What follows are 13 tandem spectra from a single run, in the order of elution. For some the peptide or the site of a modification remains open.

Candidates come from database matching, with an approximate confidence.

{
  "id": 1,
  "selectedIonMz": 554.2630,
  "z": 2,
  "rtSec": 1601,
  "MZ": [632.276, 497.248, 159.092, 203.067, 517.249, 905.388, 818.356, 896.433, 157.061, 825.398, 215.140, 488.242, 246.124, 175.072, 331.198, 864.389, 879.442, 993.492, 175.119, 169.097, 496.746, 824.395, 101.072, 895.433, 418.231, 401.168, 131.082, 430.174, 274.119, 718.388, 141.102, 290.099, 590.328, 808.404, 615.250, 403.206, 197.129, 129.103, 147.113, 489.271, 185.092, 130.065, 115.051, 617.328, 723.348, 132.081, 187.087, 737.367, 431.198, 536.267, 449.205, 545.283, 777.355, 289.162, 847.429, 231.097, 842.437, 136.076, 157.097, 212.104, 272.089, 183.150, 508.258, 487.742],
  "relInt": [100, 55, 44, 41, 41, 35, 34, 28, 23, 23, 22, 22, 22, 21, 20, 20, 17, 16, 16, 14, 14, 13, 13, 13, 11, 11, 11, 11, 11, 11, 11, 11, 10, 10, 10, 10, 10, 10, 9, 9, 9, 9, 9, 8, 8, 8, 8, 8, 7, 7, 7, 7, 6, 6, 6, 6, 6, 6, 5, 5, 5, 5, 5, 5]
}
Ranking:
1) ELSC(+57.02)QASPSK selected as M+1 90%
Marked peaks:
  147.11 y1
  331.20 y3
  418.23 y4
  489.27 y5
  617.33 y6
  777.36 y7
  864.39 y8
  129.10 y1-H2O
  215.14 a2
  101.07 Q immonium

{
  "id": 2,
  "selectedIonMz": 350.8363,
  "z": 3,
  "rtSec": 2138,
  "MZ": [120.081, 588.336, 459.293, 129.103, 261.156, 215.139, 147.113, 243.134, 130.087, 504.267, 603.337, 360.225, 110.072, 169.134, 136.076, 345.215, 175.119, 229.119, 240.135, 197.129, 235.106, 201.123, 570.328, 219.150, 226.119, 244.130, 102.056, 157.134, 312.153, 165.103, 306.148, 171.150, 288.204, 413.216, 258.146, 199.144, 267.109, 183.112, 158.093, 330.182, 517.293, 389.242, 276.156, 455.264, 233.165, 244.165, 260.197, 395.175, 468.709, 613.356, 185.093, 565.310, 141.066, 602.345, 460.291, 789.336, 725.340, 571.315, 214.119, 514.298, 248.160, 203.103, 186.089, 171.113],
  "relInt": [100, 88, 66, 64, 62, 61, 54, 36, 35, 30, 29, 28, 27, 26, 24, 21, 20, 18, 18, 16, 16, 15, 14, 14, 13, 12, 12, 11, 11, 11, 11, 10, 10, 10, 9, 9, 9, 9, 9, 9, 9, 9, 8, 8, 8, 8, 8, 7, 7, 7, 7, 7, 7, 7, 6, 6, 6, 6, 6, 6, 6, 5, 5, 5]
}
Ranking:
1) LFC(+57.02)M(+15.99)HPTK selected as M+1 98%
Protein's organism: Gallus gallus
Marked peaks:
  147.11 y1
  248.16 y2
  345.22 y3
  789.34 y6
  395.18 y6(2+)
  468.71 y7(2+)
  261.16 b2
  129.10 y1-H2O
  130.09 y1-NH3
  565.31 y5-CH4SO
  306.15 y5-H2O(2+)
  725.34 y6-CH4SO
  233.17 a2
  110.07 H immonium
  120.08 F immonium

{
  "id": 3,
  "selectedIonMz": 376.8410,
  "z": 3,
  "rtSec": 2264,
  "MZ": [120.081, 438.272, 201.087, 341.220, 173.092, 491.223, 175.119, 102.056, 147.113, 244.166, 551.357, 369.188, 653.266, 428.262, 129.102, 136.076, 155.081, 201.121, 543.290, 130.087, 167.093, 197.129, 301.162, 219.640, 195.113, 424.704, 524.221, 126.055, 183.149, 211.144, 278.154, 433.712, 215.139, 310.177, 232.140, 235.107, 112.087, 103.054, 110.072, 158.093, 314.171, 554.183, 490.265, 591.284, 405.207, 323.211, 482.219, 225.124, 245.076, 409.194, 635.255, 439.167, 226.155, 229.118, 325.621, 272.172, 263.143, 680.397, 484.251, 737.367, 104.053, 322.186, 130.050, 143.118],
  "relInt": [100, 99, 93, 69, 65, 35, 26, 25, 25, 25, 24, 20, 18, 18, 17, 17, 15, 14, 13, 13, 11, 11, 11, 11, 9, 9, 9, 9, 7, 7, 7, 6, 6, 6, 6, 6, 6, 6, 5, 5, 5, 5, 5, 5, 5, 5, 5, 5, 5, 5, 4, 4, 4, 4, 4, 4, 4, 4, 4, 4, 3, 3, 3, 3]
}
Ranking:
1) FDEH(+57.02)DGPVR 75%
Marked peaks:
  175.12 y1
  428.26 y4
  543.29 y5
  737.37 y6
  369.19 y6(2+)
  433.71 y7(2+)
  491.22 y8(2+)
  158.09 y1-NH3
  263.14 y5-H2O(2+)
  424.70 y7-H2O(2+)
  482.22 y8-H2O(2+)
  235.11 a2
  554.18 internal DEH(+57.02)D
  102.06 E immonium
  110.07 H immonium
  112.09 R-NH3 immonium
  120.08 F immonium

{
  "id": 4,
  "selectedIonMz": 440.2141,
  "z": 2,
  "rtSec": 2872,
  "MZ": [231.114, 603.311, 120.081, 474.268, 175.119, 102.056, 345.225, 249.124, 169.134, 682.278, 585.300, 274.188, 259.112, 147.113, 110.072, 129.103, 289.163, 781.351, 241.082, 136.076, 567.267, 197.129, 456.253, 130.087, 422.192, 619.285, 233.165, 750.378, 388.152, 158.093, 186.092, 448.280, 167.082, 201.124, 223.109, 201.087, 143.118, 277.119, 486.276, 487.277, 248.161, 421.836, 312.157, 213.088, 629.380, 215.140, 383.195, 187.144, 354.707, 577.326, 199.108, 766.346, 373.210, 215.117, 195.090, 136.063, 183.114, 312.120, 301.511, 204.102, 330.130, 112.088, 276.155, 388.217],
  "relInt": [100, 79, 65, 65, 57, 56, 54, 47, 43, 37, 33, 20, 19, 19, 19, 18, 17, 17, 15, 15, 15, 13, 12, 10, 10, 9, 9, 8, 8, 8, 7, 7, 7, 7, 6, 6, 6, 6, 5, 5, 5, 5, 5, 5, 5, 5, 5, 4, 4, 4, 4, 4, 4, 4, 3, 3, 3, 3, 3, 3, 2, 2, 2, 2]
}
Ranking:
1) EFEEAVR 99%
Marked peaks:
  175.12 y1
  274.19 y2
  345.23 y3
  474.27 y4
  603.31 y5
  750.38 y6
  277.12 b2
  158.09 y1-NH3
  456.25 y4-H2O
  585.30 y5-H2O
  388.15 b3-H2O
  102.06 a1
  249.12 a2
  201.09 internal EA
  312.12 internal EEA-H2O
  330.13 internal EEA
  112.09 R-NH3 immonium
  120.08 F immonium

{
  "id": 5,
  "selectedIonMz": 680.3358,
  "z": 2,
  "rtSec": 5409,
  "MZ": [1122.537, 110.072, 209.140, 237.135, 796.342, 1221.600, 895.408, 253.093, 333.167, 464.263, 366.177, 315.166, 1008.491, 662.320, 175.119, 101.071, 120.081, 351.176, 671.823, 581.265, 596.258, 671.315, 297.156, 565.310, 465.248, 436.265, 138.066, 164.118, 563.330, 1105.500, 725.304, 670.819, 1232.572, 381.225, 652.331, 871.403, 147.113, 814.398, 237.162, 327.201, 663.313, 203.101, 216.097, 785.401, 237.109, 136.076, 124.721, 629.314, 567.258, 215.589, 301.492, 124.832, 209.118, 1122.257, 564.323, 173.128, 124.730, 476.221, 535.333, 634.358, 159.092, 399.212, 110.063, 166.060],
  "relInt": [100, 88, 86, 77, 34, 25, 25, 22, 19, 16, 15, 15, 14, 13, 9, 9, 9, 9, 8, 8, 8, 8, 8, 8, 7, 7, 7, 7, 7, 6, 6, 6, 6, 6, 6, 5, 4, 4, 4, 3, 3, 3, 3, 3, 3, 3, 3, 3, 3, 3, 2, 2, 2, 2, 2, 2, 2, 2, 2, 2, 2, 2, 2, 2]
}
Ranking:
1) HVNLVAEFNC(+57.02)R selected as M+1 99%
Protein's organism: Gallus gallus
Marked peaks:
  175.12 y1
  596.26 y4
  725.30 y5
  796.34 y6
  895.41 y7
  1008.49 y8
  1122.54 y9
  1221.60 y10
  237.14 b2
  351.18 b3
  464.26 b4
  563.33 b5
  634.36 b6
  1105.50 y9-NH3
  333.17 b3-H2O
  209.14 a2
  436.27 a4
  535.33 a5
  671.32 precursor-NH3(2+)
  327.20 internal VNL
  110.07 H immonium
  120.08 F immonium

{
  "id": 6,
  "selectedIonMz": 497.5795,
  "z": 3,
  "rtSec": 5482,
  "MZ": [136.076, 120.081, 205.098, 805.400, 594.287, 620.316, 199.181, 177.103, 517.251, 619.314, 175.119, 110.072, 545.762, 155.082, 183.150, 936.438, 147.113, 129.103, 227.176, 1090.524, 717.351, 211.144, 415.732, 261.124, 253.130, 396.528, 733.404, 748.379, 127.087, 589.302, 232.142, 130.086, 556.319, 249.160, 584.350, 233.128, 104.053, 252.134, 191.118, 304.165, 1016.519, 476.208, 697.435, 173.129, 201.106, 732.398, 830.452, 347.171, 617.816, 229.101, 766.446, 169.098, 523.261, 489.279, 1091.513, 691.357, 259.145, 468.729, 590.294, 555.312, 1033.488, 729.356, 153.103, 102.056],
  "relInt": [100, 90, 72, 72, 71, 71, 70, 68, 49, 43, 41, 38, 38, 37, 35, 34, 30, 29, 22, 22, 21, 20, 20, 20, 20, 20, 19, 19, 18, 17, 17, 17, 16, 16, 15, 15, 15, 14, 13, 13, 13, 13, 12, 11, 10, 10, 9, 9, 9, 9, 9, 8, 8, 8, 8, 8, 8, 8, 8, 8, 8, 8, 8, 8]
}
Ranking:
1) GFVPGPMGGAMK(+57.02)ER 65%
2) GFVPGPMGGAMKE(+57.02)R 10%
Marked peaks (first sequence):
  175.12 y1
  489.28 y3
  620.32 y4
  691.36 y5
  748.38 y6
  805.40 y7
  936.44 y8
  468.73 y8(2+)
  1033.49 y9
  517.25 y9(2+)
  1090.52 y10
  545.76 y10(2+)
  396.53 y11(3+)
  717.35 y13(2+)
  205.10 b2
  304.17 b3
  594.29 b12(2+)
  177.10 a2
  127.09 internal PG-CO
  155.08 internal PG
  201.11 internal PM-CO
  229.10 internal PM
  252.13 internal PGP
  102.06 E immonium
  104.05 M immonium
  120.08 F immonium

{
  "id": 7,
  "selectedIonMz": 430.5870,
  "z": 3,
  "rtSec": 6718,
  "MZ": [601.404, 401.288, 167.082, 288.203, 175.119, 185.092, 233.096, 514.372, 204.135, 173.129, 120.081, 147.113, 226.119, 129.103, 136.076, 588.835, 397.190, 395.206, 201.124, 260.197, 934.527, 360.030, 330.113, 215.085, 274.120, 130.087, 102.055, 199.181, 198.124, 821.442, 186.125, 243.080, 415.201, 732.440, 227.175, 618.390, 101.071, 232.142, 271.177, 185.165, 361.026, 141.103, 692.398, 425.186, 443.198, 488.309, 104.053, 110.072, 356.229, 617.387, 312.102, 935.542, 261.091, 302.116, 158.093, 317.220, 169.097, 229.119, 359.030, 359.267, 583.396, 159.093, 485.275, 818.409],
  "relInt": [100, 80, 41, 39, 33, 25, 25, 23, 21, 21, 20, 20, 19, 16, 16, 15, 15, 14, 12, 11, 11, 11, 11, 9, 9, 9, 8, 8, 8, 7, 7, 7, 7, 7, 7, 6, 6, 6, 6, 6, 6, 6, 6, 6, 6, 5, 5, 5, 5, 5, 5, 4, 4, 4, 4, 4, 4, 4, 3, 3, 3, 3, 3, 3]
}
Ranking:
1) IGK(+57.02)IEGFEVLK 40%
Marked peaks:
  147.11 y1
  260.20 y2
  359.27 y3
  488.31 y4
  692.40 y6
  821.44 y7
  934.53 y8
  588.84 y10(2+)
  356.23 b3
  129.10 y1-H2O
  130.09 y1-NH3
  102.06 E immonium
  120.08 F immonium

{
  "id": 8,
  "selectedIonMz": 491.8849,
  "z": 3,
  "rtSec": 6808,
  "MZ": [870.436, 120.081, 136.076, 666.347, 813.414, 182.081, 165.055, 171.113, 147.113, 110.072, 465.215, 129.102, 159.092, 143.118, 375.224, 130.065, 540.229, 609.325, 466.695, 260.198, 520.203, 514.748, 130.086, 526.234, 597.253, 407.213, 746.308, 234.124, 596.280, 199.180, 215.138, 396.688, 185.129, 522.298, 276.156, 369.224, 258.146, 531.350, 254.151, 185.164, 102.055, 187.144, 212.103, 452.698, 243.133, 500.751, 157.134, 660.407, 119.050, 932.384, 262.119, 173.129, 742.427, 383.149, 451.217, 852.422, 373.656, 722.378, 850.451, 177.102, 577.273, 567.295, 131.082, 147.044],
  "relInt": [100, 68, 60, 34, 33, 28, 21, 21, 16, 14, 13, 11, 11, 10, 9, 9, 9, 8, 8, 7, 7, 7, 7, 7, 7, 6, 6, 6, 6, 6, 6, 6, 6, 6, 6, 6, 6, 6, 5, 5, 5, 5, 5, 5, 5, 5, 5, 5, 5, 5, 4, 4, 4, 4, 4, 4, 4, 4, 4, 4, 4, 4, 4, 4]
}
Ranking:
1) MNHHPEWFNVY 90%
Specificity: one end was not made by the enzyme
Marked peaks:
  182.08 y1
  383.15 b3
  520.20 b4
  746.31 b6
  373.66 b6(2+)
  932.38 b7
  466.70 b7(2+)
  540.23 b8(2+)
  597.25 b9(2+)
  102.06 E immonium
  110.07 H immonium
  120.08 F immonium
  136.08 Y immonium
  159.09 W immonium

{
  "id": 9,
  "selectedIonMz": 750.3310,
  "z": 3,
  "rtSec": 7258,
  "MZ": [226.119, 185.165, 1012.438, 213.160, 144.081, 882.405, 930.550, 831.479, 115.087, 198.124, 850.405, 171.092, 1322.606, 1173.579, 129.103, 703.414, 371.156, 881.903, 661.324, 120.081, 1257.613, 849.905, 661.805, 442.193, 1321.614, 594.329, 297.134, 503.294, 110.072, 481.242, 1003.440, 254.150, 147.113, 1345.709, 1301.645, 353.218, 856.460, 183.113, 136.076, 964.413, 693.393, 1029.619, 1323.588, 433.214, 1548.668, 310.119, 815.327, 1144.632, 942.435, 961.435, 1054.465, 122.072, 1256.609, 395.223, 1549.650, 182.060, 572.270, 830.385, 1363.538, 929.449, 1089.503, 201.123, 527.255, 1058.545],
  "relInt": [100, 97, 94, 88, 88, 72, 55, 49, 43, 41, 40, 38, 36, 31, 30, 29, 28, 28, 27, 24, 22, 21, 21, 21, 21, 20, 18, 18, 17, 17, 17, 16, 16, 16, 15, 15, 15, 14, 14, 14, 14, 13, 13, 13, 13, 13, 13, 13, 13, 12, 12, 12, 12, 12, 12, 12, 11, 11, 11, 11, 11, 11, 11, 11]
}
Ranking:
1) PQPGFSSPEHMMFDHEFTK 85%
Marked peaks:
  147.11 y1
  395.22 y3
  661.32 y5
  1054.47 y8
  1548.67 y12
  1012.44 y17(2+)
  226.12 b2
  527.26 b5
  129.10 y1-H2O
  1003.44 y17-H2O(2+)
  198.12 a2
  110.07 H immonium
  120.08 F immonium

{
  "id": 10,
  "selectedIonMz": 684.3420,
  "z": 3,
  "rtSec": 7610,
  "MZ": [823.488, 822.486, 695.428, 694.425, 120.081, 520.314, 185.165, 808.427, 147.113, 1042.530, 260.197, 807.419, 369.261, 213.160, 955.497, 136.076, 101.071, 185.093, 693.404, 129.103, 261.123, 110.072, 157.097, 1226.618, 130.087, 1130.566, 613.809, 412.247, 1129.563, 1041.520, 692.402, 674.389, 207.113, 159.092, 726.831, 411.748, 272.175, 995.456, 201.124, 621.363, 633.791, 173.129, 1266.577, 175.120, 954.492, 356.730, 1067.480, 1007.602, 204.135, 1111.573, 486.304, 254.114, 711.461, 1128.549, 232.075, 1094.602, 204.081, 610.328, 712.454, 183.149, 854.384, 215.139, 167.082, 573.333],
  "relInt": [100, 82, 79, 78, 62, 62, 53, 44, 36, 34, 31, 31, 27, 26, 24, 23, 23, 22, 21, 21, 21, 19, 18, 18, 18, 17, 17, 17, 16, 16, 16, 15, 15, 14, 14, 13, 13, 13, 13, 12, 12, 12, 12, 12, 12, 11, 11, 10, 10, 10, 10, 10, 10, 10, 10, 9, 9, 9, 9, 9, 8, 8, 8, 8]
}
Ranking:
1) LVTATLWGNEAEK(+57.02)FDGSR 30%
Marked peaks:
  175.12 y1
  1266.58 y11
  633.79 y11(2+)
  726.83 y12(2+)
  213.16 b2
  185.17 a2
  120.08 F immonium
  159.09 W immonium

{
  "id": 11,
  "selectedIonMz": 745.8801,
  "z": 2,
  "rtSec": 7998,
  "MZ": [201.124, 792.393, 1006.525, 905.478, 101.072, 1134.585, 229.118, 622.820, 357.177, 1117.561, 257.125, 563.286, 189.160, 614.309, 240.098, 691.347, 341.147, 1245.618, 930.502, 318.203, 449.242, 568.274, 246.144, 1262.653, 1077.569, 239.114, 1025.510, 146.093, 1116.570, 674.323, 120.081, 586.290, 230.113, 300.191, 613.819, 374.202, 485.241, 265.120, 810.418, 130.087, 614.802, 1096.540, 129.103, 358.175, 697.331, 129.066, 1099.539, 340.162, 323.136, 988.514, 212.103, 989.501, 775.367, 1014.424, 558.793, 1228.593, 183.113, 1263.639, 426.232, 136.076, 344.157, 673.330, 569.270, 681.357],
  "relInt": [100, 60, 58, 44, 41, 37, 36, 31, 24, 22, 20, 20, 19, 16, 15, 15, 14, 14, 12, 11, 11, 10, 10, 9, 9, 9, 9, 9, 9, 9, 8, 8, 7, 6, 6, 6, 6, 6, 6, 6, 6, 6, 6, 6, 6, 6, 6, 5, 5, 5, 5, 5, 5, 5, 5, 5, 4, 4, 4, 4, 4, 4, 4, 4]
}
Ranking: not identified

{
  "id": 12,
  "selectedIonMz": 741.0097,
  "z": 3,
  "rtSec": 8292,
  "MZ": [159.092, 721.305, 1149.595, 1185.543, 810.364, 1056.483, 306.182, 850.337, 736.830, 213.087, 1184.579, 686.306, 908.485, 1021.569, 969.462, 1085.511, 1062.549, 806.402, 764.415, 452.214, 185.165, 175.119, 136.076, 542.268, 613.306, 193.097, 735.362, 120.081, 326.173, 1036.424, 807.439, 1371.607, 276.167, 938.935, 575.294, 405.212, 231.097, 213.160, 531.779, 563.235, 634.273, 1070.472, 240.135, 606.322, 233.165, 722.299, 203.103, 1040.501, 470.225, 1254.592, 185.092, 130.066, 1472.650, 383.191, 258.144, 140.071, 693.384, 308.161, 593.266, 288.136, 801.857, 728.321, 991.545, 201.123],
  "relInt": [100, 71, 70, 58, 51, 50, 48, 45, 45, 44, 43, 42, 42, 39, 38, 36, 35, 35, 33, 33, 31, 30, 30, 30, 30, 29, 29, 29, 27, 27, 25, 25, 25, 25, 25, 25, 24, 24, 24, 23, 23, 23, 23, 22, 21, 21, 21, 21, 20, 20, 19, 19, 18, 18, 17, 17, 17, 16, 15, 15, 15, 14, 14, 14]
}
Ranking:
1) ETLGSIFTWESNNQAHETR selected as M+1 90%
Protein's organism: Gallus gallus
Marked peaks:
  175.12 y1
  276.17 y2
  405.21 y3
  542.27 y4
  613.31 y5
  1056.48 y9
  593.27 y10(2+)
  1371.61 y11
  686.31 y11(2+)
  1472.65 y12
  736.83 y12(2+)
  810.36 y13(2+)
  938.94 y16(2+)
  231.10 b2
  728.32 y12-NH3(2+)
  801.86 y13-NH3(2+)
  213.09 b2-H2O
  326.17 b3-H2O
  383.19 b4-H2O
  470.23 b5-H2O
  203.10 a2
  201.12 internal SI
  240.14 internal LGS-H2O
  258.14 internal LGS
  288.14 internal TW
  120.08 F immonium
  159.09 W immonium

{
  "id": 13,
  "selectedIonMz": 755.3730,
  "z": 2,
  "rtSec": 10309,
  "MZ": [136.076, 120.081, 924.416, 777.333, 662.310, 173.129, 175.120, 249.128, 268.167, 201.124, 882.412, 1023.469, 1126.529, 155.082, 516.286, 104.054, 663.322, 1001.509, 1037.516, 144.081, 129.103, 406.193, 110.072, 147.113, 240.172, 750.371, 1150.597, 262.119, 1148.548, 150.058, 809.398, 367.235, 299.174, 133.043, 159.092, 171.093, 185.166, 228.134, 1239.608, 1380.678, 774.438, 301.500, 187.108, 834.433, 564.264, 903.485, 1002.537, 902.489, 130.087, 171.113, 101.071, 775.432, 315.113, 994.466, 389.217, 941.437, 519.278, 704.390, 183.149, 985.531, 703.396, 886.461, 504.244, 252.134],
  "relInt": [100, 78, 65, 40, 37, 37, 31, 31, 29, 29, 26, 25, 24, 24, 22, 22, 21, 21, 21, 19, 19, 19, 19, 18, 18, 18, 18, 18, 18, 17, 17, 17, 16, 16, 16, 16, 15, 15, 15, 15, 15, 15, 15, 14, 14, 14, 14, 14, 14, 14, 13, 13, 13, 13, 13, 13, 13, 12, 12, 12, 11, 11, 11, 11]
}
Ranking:
1) QGLYSSVVC(+57.02)PGLVM 50%
Marked peaks:
  150.06 y1
  249.13 y2
  516.29 y5
  299.17 b3
  834.43 b8
  994.47 b9
  1148.55 b11
  101.07 a1
  104.05 M immonium
  133.04 C(cam) immonium
  136.08 Y immonium

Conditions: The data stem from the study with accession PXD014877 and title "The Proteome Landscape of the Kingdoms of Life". Conditions of this sample: organism: Gallus gallus; fraction: high-pH fraction 7. Enzyme used for proteolysis: trypsin. How were the spectra acquired? On Q Exactive, using HCD.